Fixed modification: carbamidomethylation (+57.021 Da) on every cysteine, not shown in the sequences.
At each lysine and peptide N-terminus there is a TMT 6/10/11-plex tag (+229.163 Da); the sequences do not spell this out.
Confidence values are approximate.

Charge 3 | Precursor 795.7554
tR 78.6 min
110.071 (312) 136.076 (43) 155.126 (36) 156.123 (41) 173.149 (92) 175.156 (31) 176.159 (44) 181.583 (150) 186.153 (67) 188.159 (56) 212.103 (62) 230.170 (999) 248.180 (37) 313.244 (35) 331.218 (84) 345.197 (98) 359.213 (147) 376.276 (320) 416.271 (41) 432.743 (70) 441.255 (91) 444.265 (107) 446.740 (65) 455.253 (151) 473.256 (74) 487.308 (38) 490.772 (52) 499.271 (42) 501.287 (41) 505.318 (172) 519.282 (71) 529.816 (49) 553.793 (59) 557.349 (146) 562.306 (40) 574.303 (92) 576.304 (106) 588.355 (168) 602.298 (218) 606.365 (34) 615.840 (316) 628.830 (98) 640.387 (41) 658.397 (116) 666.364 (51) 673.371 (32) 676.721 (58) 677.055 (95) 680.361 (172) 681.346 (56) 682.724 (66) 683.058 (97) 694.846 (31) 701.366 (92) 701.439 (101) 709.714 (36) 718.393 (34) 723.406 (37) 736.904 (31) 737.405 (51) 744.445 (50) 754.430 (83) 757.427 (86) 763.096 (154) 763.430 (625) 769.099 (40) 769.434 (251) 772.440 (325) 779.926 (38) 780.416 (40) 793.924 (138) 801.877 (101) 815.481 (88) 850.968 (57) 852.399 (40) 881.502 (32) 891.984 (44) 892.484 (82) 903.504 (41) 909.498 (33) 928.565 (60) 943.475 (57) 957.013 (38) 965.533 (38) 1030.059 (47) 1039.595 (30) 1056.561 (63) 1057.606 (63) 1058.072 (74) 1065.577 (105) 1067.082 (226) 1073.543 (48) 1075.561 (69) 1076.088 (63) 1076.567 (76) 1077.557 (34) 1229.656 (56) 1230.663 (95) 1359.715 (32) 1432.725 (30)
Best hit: ENEVKGDELNLT[+79.9663]EK
Conf.: firm
Modified residues: phosphorylation on T12 | Formula: C91[13C]12H173N21[15N]3O37P | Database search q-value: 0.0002 | Protein match: Transcriptional coactivator ADA2 (PF3D7_1014600, Q8IJP9) | Organism: Plasmodium falciparum | Precursor neutral mass: 2384.244 Da | Order not shown by the fragments: G6-D7, L11-T12
Fragment ions:
376.276 → y1
505.318 → y2
892.484 → y11(2+)
957.013 → y12(2+)
359.213 → b1
473.256 → b2
602.298 → b3
701.366 → b4
529.816 → b5(2+)
1230.663 → b7
615.840 → b7(2+)
1359.715 → b8
680.361 → b8(2+)
736.904 → b9(2+)
793.924 → b10(2+)
487.308 → y2-H2O
588.355 → y3-H3PO4
701.439 → y4-H3PO4
815.481 → y5-H3PO4
928.565 → y6-H3PO4
1057.606 → y7-H3PO4
1229.656 → y9-H3PO4
891.984 → b12-H3PO4(2+)
331.218 → a1
574.303 → a3
673.371 → a4
763.096 → p-H3PO4(3+)
230.170 → intact tag
737.405 → b9(2+) M+1

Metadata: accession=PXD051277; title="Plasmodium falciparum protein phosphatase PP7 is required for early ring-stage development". Sample from Plasmodium falciparum 3D7. Recorded for this sample: strain: 3D7 DiCre PP7-HA:loxP; material: schizonts (saponin-lysed parasite pellet); medium: RPMI 1640 with Albumax II in human erythrocytes; extract: SMOAC phosphopeptide enrichment, basic reversed-phase fractionation; tmt channels: vehicle (DMSO) vs rapamycin-induced PP7 disruption, 5 each; fraction: fraction 4. Digestion was done with trypsin. Spectra were acquired by HCD fragmentation; the instrument was Orbitrap Eclipse.